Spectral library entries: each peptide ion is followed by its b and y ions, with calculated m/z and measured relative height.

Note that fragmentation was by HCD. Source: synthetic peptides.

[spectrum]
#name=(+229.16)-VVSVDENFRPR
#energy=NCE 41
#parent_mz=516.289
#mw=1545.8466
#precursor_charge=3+
175.119,58% y1; 272.172,79% y2; 288.174,11% y4 2+; 329.239,69% b1; 345.196,32% y5 2+; 409.717,61% y6 2+
428.307,68% b2; 515.339,100% b3; 516.765,3% y8 2+; 560.281,8% y9 2+; 575.341,5% y4; 609.815,14% y10 2+
614.407,16% b4; 689.384,5% y5; 729.434,56% b5; 818.427,7% y6; 858.477,9% b6; 933.454,7% y7
972.520,6% b7; 1119.554,8% y9; 1218.623,4% y10

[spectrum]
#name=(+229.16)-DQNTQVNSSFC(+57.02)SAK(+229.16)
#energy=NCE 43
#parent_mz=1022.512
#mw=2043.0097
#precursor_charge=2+
345.197,100% b1; 376.276,54% y1; 447.313,28% y2; 473.256,39% b2; 534.345,20% y3; 587.299,42% b3
688.346,36% b4; 694.376,25% y4; 816.405,50% b5; 841.444,9% y5; 915.473,14% b6; 928.476,9% y6
1015.508,9% y7; 1029.516,10% b7; 1129.551,9% y8; 1203.580,4% b9

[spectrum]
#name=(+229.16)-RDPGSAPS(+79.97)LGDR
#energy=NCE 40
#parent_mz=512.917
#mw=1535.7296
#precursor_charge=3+
175.119,70% y1; 193.639,9% b1 2+; 251.153,100% b2 2+; 290.146,2% y2; 299.679,2% b3 2+; 328.190,5% b4 2+
347.167,10% y3; 362.655,3% y6 2+; 371.706,18% b5 2+; 386.271,3% b1; 407.224,20% b6 2+; 455.751,4% b7 2+
460.251,13% y4; 501.298,15% b2; 742.405,5% b5; 813.442,7% b6

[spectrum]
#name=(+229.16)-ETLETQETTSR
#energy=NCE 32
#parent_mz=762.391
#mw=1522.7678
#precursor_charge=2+
175.119,59% y1; 262.151,14% y2; 359.213,100% b1; 363.199,11% y3; 460.260,46% b2; 464.246,74% y4
573.345,40% b3; 593.289,11% y5; 702.387,96% b4; 721.348,15% y6; 803.435,35% b5; 822.395,70% y7
931.493,31% b6; 951.438,35% y8; 1060.536,57% b7; 1064.522,30% y9; 1161.584,21% b8; 1165.570,72% y10
1262.631,10% b9; 1349.663,15% b10

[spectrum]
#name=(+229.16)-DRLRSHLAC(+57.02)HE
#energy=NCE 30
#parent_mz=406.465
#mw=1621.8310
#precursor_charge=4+
148.060,83% y1; 251.153,14% b2 2+; 257.499,3% b4 3+; 285.119,31% y2; 286.510,5% b5 3+; 315.139,5% y5 2+
332.196,19% b6 3+; 345.197,26% b1; 369.891,24% b7 3+; 393.570,55% b8 3+; 426.888,19% y10 3+; 429.261,6% b5 2+
445.150,11% y3; 446.914,100% b9 3+; 492.600,48% b10 3+; 497.791,22% b6 2+; 516.187,18% y4; 554.333,11% b7 2+
561.777,7% y9 2+; 589.851,23% b8 2+; 629.271,6% y5; 669.867,16% b9 2+

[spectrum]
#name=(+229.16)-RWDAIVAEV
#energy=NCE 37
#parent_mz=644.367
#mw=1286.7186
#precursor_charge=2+
118.086,11% y1; 247.129,5% y2; 318.166,5% y3; 379.711,62% b4 2+; 386.271,7% b1; 436.253,89% b5 2+
485.787,100% b6 2+; 521.306,74% b7 2+; 530.318,2% y5; 585.827,55% b8 2+; 687.378,24% b3; 758.415,32% b4
871.499,47% b5; 970.567,27% b6; 1041.604,17% b7; 1170.647,9% b8

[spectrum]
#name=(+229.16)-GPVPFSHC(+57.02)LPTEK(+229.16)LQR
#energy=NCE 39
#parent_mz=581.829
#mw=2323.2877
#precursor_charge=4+
175.119,16% y1; 287.192,16% b1; 303.178,2% y2; 384.244,4% b2; 387.263,8% y4 2+; 416.262,1% y3
451.785,2% y5 2+; 476.266,10% b7 2+; 483.313,100% b3; 502.309,4% y6 2+; 504.284,14% y10 3+; 533.294,5% y11 3+
550.835,83% y7 2+; 556.281,15% b8 2+; 580.366,1% b4; 607.377,36% y8 2+; 612.823,3% b9 2+; 614.668,6% y13 3+
637.018,1% b13 3+; 687.392,53% y9 2+; 717.399,2% b15 3+; 727.434,15% b5; 755.922,12% y10 2+; 773.519,2% y4
799.438,13% y11 2+; 814.466,22% b6; 872.972,4% y12 2+; 921.498,5% y13 2+; 951.525,1% b7; 1003.610,1% y6
1100.662,9% y7; 1213.747,1% y8; 1373.777,1% y9

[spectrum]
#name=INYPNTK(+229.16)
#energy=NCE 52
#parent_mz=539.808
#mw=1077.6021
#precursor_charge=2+
228.134,100% b2; 376.276,100% y1; 477.323,89% y2; 591.366,99% y3; 688.419,38% y4

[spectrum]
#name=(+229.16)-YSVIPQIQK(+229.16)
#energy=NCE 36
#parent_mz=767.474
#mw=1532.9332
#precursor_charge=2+
376.276,25% y1; 393.234,22% b1; 421.768,3% y5 2+; 480.266,48% b2; 504.334,26% y2; 579.334,79% b3
617.418,19% y3; 692.418,61% b4; 745.477,7% y4; 842.530,100% y5; 917.529,7% b6; 955.614,12% y6
1030.613,3% b7; 1054.682,3% y7; 1141.714,6% y8; 1158.672,2% b8